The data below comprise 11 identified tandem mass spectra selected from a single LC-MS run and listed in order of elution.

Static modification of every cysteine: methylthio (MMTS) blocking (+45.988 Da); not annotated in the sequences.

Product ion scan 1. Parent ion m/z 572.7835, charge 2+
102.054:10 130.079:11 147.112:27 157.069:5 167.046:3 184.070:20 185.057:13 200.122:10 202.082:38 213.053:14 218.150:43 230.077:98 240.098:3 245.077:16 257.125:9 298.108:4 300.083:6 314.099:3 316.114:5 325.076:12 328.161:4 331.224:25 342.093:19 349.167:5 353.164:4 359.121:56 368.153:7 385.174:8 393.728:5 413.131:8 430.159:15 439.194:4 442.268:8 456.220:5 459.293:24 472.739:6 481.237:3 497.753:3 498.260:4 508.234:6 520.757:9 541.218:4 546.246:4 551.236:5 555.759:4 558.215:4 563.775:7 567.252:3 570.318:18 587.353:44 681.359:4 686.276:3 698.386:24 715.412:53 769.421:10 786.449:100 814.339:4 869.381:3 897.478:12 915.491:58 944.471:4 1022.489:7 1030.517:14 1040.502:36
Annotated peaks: 102.054 [immonium E]; 147.112 [y1]; 202.082 [a2]; 213.053 [b2-NH3]; 218.150 [y2]; 230.077 [b2]; 245.077 [internal-DE]; 257.125 [internal-QQ]; 316.114 [internal-DEA]; 328.161 [internal-AQQ]; 342.093 [b3-NH3]; 359.121 [b3]; 393.728 [y7^2]; 413.131 [b4-NH3]; 430.159 [b4]; 442.268 [y4-NH3]; 456.220 [internal-AQQQ]; 459.293 [y4]; 558.215 [b5]; 563.775 [precursor-H2O^2]; 587.353 [y5]; 686.276 [b6]; 698.386 [y6-NH3]; 715.412 [y6]; 769.421 [y7-NH3]; 786.449 [y7]; 814.339 [b7]; 897.478 [y8-H2O]; 915.491 [y8]; 1030.517 [y9]
Suggested sequence: NDEAQQQLAK - 99%
Theoretical neutral mass: 1143.5520 Da; Bonds covered: 9 of 9

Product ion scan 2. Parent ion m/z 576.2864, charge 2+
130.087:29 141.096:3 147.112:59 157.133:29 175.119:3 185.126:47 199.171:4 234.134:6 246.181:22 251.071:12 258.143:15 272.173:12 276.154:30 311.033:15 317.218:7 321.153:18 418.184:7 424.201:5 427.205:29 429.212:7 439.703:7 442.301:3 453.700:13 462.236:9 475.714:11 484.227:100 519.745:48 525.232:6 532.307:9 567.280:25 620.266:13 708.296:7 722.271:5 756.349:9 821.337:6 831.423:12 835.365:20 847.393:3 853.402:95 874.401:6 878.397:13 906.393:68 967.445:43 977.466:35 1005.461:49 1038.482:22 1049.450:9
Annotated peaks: 130.087 [y1-NH3]; 147.112 [y1]; 157.133 [a2]; 185.126 [b2]; 246.181 [y2]; 258.143 [y6-NH3^2]; 317.218 [y3]; 427.205 [y9^2]; 475.714 [y10-NH3^2]; 484.227 [y10^2]; 519.745 [y11^2]; 532.307 [y6]; 567.280 [precursor-H2O^2]; 620.266 [b6]; 756.349 [y8]; 853.402 [y9]; 878.397 [a10]; 906.393 [b10]; 967.445 [y10]; 977.466 [a11]; 1005.461 [b11]; 1038.482 [y11]
Suggested sequence: LANPSDGSAAVK with a sodium ion in place of a proton (+21.982 Da) (unlocalised) - 90%

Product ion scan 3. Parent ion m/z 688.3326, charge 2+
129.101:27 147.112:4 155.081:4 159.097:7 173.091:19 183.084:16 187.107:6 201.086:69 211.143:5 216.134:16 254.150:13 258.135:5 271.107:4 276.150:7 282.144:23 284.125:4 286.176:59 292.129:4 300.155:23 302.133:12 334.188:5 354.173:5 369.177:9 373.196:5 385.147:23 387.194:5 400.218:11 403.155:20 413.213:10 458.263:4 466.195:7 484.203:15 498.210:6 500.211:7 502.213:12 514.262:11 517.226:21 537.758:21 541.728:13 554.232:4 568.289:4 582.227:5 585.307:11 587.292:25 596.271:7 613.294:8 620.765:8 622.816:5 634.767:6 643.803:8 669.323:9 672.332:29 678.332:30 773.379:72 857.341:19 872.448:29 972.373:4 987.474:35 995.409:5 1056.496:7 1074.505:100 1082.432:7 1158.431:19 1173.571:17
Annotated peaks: 129.101 [y1-H2O]; 147.112 [y1]; 173.091 [a2]; 187.107 [internal-VS]; 201.086 [b2]; 282.144 [b3-H2O]; 284.125 [internal-VSD-H2O]; 300.155 [b3]; 302.133 [internal-VSD]; 369.177 [b4-H2O]; 413.213 [y3]; 484.203 [b5-H2O]; 502.213 [b5]; 514.262 [y4]; 537.758 [y10^2]; 585.307 [y5]; 587.292 [y11^2]; 622.816 [y12^2]; 672.332 [y6]; 678.332 [precursor-H2O^2]; 773.379 [y7]; 872.448 [y8]; 987.474 [y9]; 1056.496 [y10-H2O]; 1074.505 [y10]; 1173.571 [y11]
Suggested sequence: EAVSDVTSATHEK isolated at M+2 - 99%
Theoretical neutral mass: 1372.6470 Da; Bonds covered: 11 of 12

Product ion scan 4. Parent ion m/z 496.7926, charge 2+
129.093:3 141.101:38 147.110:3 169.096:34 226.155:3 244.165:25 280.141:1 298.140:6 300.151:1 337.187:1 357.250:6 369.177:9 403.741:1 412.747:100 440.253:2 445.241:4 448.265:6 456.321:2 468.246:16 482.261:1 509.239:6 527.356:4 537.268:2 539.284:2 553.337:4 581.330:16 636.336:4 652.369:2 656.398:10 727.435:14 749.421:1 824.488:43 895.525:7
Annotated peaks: 141.101 [a2]; 169.096 [b2]; 226.155 [y2-H2O]; 244.165 [y2]; 298.140 [internal-PAE]; 337.187 [b4]; 357.250 [y3]; 369.177 [internal-APAE]; 403.741 [y8-H2O^2]; 412.747 [y8^2]; 448.265 [y9^2]; 456.321 [y4]; 468.246 [internal-PAEAV]; 527.356 [y5]; 537.268 [b6]; 581.330 [internal-PAEAVL]; 636.336 [b7]; 656.398 [y6]; 727.435 [y7]; 749.421 [b8]; 824.488 [y8]; 895.525 [y9]
Suggested sequence: PAPAEAVLPK - 99%
Theoretical neutral mass: 991.5702 Da; Bonds covered: 8 of 9

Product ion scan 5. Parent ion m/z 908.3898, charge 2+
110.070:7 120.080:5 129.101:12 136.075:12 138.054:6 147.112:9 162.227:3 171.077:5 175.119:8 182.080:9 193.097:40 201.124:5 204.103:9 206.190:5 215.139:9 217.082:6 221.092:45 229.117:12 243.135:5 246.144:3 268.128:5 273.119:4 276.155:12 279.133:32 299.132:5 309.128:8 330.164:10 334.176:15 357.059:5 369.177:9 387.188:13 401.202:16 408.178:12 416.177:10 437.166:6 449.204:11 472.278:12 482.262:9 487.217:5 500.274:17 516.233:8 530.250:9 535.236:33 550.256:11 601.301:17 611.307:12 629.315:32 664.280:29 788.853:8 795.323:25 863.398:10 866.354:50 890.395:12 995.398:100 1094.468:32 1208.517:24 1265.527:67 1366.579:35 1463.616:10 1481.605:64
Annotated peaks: 129.101 [y1-H2O]; 136.075 [immonium Y]; 147.112 [y1]; 193.097 [a2]; 201.124 [internal-ID-CO]; 217.082 [internal-DT]; 221.092 [b2]; 229.117 [internal-ID]; 273.119 [internal-TGN]; 276.155 [y2]; 330.164 [internal-IDT]; 334.176 [b3]; 387.188 [internal-IDTG]; 449.204 [b4]; 535.236 [y5]; 550.256 [b5]; 664.280 [y6]; 788.853 [y15-H2O^2]; 795.323 [y7]; 866.354 [y8]; 995.398 [y9]; 1094.468 [y10]; 1208.517 [y11]; 1265.527 [y12]; 1366.579 [y13]; 1481.605 [y14]
Suggested sequence: GYIDTGNVEAMEGSDEK isolated at M+1 - 99%
Theoretical neutral mass: 1813.7676 Da; Bonds covered: 13 of 16

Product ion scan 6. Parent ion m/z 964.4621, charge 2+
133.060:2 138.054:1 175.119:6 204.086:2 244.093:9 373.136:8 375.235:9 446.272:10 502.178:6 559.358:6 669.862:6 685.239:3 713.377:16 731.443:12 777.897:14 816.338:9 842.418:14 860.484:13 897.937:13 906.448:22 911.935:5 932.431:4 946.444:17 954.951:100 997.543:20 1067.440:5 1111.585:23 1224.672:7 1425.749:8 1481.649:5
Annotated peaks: 175.119 [y1]; 244.093 [b2]; 373.136 [b3]; 375.235 [y3]; 446.272 [y4]; 502.178 [b4]; 559.358 [y5]; 669.862 [y12^2]; 685.239 [b6-H2O]; 713.377 [y13^2]; 731.443 [y7]; 777.897 [y14^2]; 816.338 [b7]; 842.418 [y15^2]; 860.484 [y8]; 897.937 [y16-NH3^2]; 906.448 [y16^2]; 954.951 [precursor-H2O^2]; 997.543 [y9]; 1067.440 [b9]; 1111.585 [y10]; 1224.672 [y11]; 1425.749 [y13]; 1481.649 [b13]
Suggested sequence: DQEESNLNHETALASLR isolated at M+1 - 99%
Theoretical neutral mass: 1925.9079 Da; Bonds covered: 14 of 16

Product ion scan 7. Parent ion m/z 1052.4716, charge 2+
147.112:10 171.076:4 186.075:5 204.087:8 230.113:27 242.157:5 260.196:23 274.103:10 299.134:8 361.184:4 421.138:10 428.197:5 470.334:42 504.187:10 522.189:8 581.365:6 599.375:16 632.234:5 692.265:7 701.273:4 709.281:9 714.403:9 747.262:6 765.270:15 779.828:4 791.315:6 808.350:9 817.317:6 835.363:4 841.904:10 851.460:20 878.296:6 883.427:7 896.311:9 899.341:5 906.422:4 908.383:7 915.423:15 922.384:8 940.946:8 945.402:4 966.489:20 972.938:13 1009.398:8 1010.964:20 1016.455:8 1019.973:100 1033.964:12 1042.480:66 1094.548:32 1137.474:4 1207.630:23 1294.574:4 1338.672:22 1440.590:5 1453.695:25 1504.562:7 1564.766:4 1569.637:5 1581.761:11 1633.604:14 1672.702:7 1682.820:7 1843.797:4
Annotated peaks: 147.112 [y1]; 230.113 [internal-TQ]; 260.196 [y2]; 274.103 [b3]; 421.138 [b4]; 470.334 [y4]; 522.189 [b5]; 581.365 [y5-H2O]; 599.375 [y5]; 632.234 [b6-H2O]; 701.273 [b7-CH4SO]; 714.403 [y6]; 747.262 [b7-H2O]; 765.270 [b7]; 817.317 [b14^2]; 841.904 [y14^2]; 851.460 [y7]; 878.296 [b8-H2O]; 883.427 [y15-CH4SO^2]; 896.311 [b8]; 906.422 [y15-H2O^2]; 915.423 [y15^2]; 922.384 [b16^2]; 945.402 [b9-CH4SO]; 966.489 [y8]; 972.938 [y16^2]; 1009.398 [b9]; 1016.455 [y17^2]; 1019.973 [precursor-CH4SO^2]; 1094.548 [y9]; 1207.630 [y10]; 1338.672 [y11]; 1453.695 [y12]; 1504.562 [b13]; 1581.761 [y13]; 1633.604 [b14]; 1682.820 [y14]
Suggested sequence: ASDM[+15.9949]TQDMIQDHDEPILK isolated at M+1 - 99%
Theoretical neutral mass: 2101.9296 Da; Bonds covered: 16 of 17

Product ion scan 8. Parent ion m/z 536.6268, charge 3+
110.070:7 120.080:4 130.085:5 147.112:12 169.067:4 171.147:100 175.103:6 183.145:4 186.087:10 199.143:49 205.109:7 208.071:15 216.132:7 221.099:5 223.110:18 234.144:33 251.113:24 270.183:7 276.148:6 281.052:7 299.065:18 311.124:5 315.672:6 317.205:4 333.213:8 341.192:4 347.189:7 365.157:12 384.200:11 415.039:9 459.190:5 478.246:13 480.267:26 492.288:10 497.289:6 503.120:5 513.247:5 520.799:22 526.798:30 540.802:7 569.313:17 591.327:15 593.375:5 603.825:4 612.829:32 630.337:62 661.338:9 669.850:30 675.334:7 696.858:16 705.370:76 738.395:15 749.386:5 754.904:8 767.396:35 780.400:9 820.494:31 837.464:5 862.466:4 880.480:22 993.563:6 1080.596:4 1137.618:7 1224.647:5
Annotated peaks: 110.070 [immonium H]; 171.147 [a2]; 186.087 [internal-AN]; 199.143 [b2]; 270.183 [b3]; 315.672 [y5^2]; 384.200 [y6^2]; 497.289 [y8^2]; 540.802 [y9^2]; 569.313 [y10^2]; 603.825 [y11-H2O^2]; 612.829 [y11^2]; 630.337 [y5]; 661.338 [y12-NH3^2]; 669.850 [y12^2]; 696.858 [y13-NH3^2]; 705.370 [y13^2]; 749.386 [y6-H2O]; 754.904 [y14^2]; 767.396 [y6]; 862.466 [y7-H2O]; 880.480 [y7]; 993.563 [y8]; 1080.596 [y9]; 1137.618 [y10]; 1224.647 [y11]
Suggested sequence: VVANSGSIIHPWATR - 99%
Theoretical neutral mass: 1606.8580 Da; Bonds covered: 10 of 14

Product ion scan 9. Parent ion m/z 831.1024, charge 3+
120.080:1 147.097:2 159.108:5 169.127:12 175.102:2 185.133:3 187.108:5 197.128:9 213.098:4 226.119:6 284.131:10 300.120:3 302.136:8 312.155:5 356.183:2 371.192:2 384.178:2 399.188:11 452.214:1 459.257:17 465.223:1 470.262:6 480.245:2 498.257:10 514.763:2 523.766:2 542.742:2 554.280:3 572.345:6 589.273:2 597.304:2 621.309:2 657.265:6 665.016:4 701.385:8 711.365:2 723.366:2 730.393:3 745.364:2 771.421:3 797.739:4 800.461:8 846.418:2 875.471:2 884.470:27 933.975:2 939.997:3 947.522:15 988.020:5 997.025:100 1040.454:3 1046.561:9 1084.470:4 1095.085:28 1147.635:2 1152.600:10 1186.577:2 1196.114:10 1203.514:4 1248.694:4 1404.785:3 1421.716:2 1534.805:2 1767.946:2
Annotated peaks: 120.080 [immonium F]; 187.108 [b2]; 197.128 [internal-PV]; 226.119 [internal-PQ]; 300.120 [internal-SDP]; 302.136 [b3]; 312.155 [internal-DPV]; 371.192 [a4]; 399.188 [b4]; 452.214 [internal-PQPE]; 459.257 [y4]; 470.262 [a5]; 480.245 [b5-H2O]; 498.257 [b5]; 572.345 [y5]; 589.273 [internal-PQPEH]; 701.385 [y6]; 723.366 [b7]; 730.393 [y20^3]; 771.421 [y14^2]; 800.461 [y7]; 875.471 [y16-H2O^2]; 884.470 [y16^2]; 947.522 [y8]; 988.020 [y18-H2O^2]; 997.025 [y18^2]; 1046.561 [y19^2]; 1095.085 [y20^2]; 1147.635 [y10]; 1152.600 [y21^2]; 1196.114 [y22^2]; 1248.694 [y11]; 1404.785 [y13]; 1767.946 [y16]
Suggested sequence: VSDPVPQPEHGVTTVFVELPNTK isolated at M+1 - 99%
Theoretical neutral mass: 2489.2802 Da; Bonds covered: 15 of 22

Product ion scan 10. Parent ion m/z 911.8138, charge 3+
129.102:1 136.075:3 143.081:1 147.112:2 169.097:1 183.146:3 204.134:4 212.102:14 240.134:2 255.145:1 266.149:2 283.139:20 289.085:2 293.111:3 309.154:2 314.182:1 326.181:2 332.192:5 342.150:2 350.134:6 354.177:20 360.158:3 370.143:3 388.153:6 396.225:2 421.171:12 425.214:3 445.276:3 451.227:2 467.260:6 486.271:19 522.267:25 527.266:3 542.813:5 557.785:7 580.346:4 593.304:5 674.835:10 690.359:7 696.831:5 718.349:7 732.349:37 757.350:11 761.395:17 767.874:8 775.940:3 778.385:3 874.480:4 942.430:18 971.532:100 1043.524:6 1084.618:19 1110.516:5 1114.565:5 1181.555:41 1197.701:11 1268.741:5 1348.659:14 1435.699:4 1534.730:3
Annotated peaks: 129.102 [y1-H2O]; 136.075 [immonium Y]; 143.081 [internal-AA]; 147.112 [y1]; 169.097 [internal-AP]; 204.134 [y2]; 212.102 [internal-PN]; 240.134 [internal-PAA]; 266.149 [internal-APP]; 283.139 [internal-APN]; 293.111 [b2]; 314.182 [y3-H2O]; 332.192 [y3]; 350.134 [b3]; 354.177 [internal-AAPN]; 396.225 [internal-PLAN]; 421.171 [b4]; 425.214 [internal-PAAGGA]; 445.276 [y4]; 451.227 [internal-PAAPN]; 467.260 [internal-PNAAL]; 486.271 [y9^2]; 522.267 [internal-PAAPNA]; 527.266 [internal-PLANM]; 542.813 [y10^2]; 580.346 [internal-PNAALL]; 690.359 [y6]; 757.350 [b8]; 761.395 [y7]; 775.940 [y15^2]; 874.480 [y8]; 942.430 [b11]; 971.532 [y9]; 1084.618 [y10]; 1110.516 [b13]; 1181.555 [b14]; 1197.701 [y11]; 1268.741 [y12]; 1534.730 [b18]
Suggested sequence: YEGAPPAAGGAPAAPNAALLPLANMIQGK isolated at M+2 - 99%
Theoretical neutral mass: 2730.4163 Da; Bonds covered: 18 of 28

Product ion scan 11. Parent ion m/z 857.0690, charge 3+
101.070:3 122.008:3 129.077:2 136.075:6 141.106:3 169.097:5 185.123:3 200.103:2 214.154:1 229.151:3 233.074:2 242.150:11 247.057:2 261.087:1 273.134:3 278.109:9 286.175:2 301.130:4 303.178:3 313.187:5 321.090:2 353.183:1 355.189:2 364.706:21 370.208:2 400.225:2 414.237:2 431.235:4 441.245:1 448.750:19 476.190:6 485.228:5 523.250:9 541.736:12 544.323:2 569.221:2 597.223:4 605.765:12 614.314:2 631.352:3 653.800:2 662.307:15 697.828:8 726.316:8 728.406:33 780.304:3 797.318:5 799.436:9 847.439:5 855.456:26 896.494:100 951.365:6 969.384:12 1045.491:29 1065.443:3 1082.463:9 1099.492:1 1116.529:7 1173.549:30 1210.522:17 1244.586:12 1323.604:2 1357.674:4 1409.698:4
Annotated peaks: 101.070 [immonium Q]; 136.075 [immonium Y]; 169.097 [internal-PA]; 200.103 [internal-QA]; 214.154 [internal-IQ-CO]; 242.150 [internal-IQ]; 247.057 [internal-CP]; 261.087 [b2-NH3]; 286.175 [internal-TAI]; 303.178 [y3]; 313.187 [internal-AIQ]; 353.183 [internal-PAPS]; 364.706 [y7^2]; 370.208 [internal-QLAG]; 400.225 [y8^2]; 414.237 [internal-TAIQ]; 431.235 [y4]; 448.750 [y9^2]; 523.250 [y10^2]; 544.323 [y5]; 631.352 [y6]; 728.406 [y7]; 799.436 [y8]; 896.494 [y9]; 951.365 [b9-H2O]; 969.384 [b9]; 1045.491 [y10]; 1065.443 [b10-NH3]; 1082.463 [b10]; 1099.492 [y11-NH3]; 1116.529 [y11]; 1173.549 [y12]; 1210.522 [b11]; 1244.586 [y13]; 1323.604 [b12]; 1357.674 [y14]
Suggested sequence: YNCGLEATAIQLAGACPAPSIQAGR isolated at M+2 - 99%
Theoretical neutral mass: 2566.1801 Da; Bonds covered: 14 of 24

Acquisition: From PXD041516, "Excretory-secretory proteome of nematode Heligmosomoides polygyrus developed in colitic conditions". organism=Heligmosomoides polygyrus bakeri. L4 larvae collected 6 days post infection, cultured in vitro by sex; excretory-secretory proteins trypsin digested; LC-MS/MS on LTQ Orbitrap Elite (HCD); Mascot search against NCBInr Nematoda. Experimental condition: material: excretory-secretory products; time: L4 stage (6 days post infection). Proteins were proteolysed with trypsin. Analysis was carried out on LTQ Orbitrap Elite.